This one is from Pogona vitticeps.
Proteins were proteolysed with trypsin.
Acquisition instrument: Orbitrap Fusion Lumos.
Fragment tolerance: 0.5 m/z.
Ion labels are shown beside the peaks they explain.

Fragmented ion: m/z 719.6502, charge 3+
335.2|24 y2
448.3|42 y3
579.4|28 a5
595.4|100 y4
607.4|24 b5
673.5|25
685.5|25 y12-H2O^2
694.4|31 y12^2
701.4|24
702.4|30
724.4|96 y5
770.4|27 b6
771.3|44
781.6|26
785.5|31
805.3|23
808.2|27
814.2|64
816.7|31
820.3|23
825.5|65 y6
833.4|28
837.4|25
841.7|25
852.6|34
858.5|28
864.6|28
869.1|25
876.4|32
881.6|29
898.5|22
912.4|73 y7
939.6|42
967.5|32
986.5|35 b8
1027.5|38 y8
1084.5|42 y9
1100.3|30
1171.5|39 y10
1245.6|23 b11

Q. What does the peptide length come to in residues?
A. Its length is 18 residues.

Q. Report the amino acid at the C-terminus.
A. Arginine, i.e. R.

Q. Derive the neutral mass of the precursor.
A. The value is 2155.929 Da, the product of (m/z − 1.00728) and 3.

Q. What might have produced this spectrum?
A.
1) YDSKLYSESGDSTEFIC[Carbamidomethyl]R: very high

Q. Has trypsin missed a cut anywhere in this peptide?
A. Yes; the enzyme missed 1, after K4.

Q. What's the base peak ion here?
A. The ion at m/z 595.4 is y4, corresponding to the last 4 residues (FICR), charge 1+.

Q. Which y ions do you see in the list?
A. y2, y3, y4, y5, y6, y7, y8, y9, y10 and y12.

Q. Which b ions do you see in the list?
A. b5, b6, b8 and b11.